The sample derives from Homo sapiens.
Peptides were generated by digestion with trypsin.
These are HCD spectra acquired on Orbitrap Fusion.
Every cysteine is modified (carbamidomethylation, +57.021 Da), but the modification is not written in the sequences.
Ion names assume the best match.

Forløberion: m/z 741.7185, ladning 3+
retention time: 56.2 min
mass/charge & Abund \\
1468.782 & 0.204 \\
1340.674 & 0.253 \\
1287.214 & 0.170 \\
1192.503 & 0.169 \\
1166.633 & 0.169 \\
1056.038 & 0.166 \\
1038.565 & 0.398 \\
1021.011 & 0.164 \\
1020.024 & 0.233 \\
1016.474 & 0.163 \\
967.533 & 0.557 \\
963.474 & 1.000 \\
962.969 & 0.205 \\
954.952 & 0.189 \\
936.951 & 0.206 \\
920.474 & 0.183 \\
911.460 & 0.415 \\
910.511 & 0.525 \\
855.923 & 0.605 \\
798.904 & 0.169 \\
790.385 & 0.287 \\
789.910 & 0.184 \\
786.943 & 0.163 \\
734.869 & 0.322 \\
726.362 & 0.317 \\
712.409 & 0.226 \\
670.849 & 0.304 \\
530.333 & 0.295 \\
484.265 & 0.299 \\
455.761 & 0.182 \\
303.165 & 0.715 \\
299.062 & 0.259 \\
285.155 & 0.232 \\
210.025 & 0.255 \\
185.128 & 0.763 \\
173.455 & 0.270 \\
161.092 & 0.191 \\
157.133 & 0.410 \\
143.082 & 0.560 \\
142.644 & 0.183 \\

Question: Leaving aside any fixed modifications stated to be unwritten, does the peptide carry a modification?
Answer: Yes. Mods: a SILAC label on K18 and a SILAC label on K22.

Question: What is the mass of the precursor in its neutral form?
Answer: 2222.134 Da, from (m/z − 1.00728) × 3.

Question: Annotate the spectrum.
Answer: 712.409 -> y6; 910.511 -> y8; 455.761 -> y8^2+; 967.533 -> y9; 484.265 -> y9^2+; 1038.565 -> y10; 1166.633 -> y12; 1340.674 -> y14; 670.849 -> y14^2+; 734.869 -> y15^2+; 798.904 -> y16^2+; 855.923 -> y17^2+; 963.474 -> y19^2+; 1020.024 -> y20^2+; 185.128 -> b2; 726.362 -> y15-NH3^2+; 789.910 -> y16-H2O^2+; 790.385 -> y16-NH3^2+; 911.460 -> y18-NH3^2+; 954.952 -> y19-NH3^2+; 157.133 -> a2; 143.082 -> internal-AA

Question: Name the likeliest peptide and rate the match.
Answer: LALSQNQQSSGAAGPTGK[Label:2H(4)]NEEK[Label:2H(4)] (99%)

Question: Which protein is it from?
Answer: Luc7-like protein 3 (LUC7L3, O95232), residues 107 to 128.

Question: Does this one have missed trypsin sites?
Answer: No site was missed.